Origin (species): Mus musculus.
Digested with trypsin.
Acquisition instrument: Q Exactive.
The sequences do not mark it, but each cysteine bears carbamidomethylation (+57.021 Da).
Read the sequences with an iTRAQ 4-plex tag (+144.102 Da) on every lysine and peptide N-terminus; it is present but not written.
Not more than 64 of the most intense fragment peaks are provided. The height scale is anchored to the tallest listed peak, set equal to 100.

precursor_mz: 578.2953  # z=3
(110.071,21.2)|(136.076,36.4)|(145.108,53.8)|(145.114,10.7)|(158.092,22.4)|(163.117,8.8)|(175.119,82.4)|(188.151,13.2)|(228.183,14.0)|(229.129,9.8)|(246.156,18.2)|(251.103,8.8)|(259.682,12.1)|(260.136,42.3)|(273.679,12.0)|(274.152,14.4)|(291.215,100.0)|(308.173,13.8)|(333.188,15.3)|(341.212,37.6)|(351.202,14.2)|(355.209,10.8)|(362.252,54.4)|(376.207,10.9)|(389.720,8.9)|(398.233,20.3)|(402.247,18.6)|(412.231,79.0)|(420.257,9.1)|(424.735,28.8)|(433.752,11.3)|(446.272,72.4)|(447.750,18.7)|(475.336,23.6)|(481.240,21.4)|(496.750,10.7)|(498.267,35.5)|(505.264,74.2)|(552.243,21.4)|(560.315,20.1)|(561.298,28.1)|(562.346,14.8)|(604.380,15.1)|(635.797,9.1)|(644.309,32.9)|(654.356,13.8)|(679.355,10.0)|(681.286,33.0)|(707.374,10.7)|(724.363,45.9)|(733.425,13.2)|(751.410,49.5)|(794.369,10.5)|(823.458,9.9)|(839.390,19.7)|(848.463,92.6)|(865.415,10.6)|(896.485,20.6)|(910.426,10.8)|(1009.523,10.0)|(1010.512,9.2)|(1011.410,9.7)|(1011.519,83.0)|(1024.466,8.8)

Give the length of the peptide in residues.
Residue count: 12.

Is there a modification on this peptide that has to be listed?
The answer is no.

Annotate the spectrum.
175.119  y1
246.156  y2
333.188  y3
446.272  y4
561.298  y5
724.363  y6
839.390  y7
910.426  y8
1024.466  y9
274.152  b1
273.679  b2++
355.209  b3++
823.458  b4
412.231  b4++
447.750  b5++
1009.523  b6
505.264  b6++
644.309  b8++
158.092  y1-NH3
229.129  y2-NH3
496.750  b6-NH3++
635.797  b8-NH3++
136.076  imm(Y)
145.108  cleaved tag

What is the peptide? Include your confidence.
EKYNADYDLSAR
Probability: 0.90
Next best: KEYNADYDLSAR (confidence 0.05)
More than one peptide fits the precursor and some of the fragments.

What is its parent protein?
Metaxin-1 (Mtx1, P47802), residues 77 to 88.

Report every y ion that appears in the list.
y1, y2, y3, y4, y5, y6, y7, y8 and y9.